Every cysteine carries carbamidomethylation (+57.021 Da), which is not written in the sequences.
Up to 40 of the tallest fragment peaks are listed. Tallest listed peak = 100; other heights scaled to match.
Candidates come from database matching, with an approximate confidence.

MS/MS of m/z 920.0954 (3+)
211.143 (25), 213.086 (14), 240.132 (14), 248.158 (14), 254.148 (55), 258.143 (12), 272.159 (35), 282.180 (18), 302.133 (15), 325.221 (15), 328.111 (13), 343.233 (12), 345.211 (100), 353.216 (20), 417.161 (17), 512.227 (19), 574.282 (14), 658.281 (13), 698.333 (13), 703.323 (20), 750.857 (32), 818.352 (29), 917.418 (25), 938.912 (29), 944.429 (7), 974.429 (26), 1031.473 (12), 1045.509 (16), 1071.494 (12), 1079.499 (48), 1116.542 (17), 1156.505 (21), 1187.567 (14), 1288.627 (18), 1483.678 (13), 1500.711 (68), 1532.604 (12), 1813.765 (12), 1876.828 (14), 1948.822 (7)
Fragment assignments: y2+ at 248.158; y3+ at 345.211; y5+ at 574.282; y6+ at 703.323; y7+ at 818.352; y8+ at 917.418; y9+ at 1045.509; y10+ at 1116.542; y12+ at 1288.627; y14+ at 1500.711; y14++ at 750.857; y17+ at 1876.828; y17++ at 938.912; y18++ at 974.429; y20++ at 1079.499; b3+ at 272.159; b7+ at 698.333; y14-NH3+ at 1483.678; b3-H2O+ at 254.148; b4-H2O+ at 353.216; internal-PL at 211.143; internal-DP at 213.086; internal-ASV-H2O at 240.132; internal-ASV at 258.143; internal-PLA at 282.180; internal-SVD at 302.133; internal-DDP at 328.111; internal-SVDD at 417.161; internal-PLASCE at 658.281
What it could be:
* IASVDDPLASCEPDTAAKVDENDPTK, 99%
Modifications: only the fixed ones; Theoretical neutral mass: 2757.2651 Da; Matched intensity: 84%; Bond coverage: 15 of 25; Protein match: carbonic anhydrase (PHATRDRAFT_44526, B7FUE7); Taxon: Phaeodactylum tricornutum; Residues whose order the peaks leave open: I1-S3, V4-D6, S10-E12, P13-D14, T15-A16, N22-D23, T25-K26

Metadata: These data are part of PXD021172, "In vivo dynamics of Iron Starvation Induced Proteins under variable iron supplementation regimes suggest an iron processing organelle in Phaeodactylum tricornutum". The specimen is from Phaeodactylum tricornutum. Recorded for this sample: material: cells. Cleaved with trypsin. Instrument: Q Exactive Plus.